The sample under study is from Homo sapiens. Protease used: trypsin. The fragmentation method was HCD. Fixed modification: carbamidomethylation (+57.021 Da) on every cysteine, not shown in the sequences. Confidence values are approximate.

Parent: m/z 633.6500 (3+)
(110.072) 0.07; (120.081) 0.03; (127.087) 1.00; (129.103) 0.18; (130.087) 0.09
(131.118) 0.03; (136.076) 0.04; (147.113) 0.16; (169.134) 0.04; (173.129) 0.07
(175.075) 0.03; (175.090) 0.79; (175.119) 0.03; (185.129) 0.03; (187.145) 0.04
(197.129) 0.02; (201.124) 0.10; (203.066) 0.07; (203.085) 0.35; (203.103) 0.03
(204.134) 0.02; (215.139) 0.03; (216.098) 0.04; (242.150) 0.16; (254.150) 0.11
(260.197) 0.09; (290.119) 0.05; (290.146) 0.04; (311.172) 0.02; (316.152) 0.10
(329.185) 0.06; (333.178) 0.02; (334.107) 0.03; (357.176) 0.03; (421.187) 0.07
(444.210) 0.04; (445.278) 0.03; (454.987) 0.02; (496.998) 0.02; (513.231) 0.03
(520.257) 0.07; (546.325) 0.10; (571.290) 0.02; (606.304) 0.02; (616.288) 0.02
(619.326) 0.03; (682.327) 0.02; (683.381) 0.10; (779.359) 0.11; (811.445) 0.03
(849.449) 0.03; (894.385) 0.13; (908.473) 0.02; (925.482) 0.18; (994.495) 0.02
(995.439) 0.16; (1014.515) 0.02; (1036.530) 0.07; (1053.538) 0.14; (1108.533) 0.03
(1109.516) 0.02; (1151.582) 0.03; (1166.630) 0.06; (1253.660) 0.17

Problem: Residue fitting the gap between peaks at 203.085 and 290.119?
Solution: With a residue mass of 87.032, serine (S) matches the gap of 87.034.

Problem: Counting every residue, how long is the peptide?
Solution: Residues: 17.

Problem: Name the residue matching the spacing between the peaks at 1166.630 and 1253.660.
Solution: The difference is 87.030, which corresponds to serine (S), residue mass 87.032.

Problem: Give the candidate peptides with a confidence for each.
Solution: AMSDLQSLQNQHTNALK
Confidence: 0.99

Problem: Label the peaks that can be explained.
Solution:
* 147.113 = y1 +K
* 260.197 = y2 +L
* 445.278 = y4 +NA
* 546.325 = y5 +T
* 683.381 = y6 +H
* 811.445 = y7 +Q
* 925.482 = y8 +N
* 1053.538 = y9 +Q
* 1166.630 = y10 +L
* 1253.660 = y11 +S
* 203.085 = b2 +AM
* 290.119 = b3 +S
* 129.103 = y1-H2O
* 130.087 = y1-NH3
* 175.090 = a2
* 173.129 = int. SL-CO
* 185.129 = int. AL
* 201.124 = int. SL
* 203.066 = int. SD
* 216.098 = int. QS
* 242.150 = int. LQ
* 311.172 = int. LQS-H2O
* 316.152 = int. SDL
* 329.185 = int. LQS
* 334.107 = int. MSD
* 357.176 = int. DLQ
* 444.210 = int. SDLQ
* 110.072 = imm H

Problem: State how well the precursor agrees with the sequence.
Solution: The m/z calculates to 633.6511, so the error is -1.8 ppm.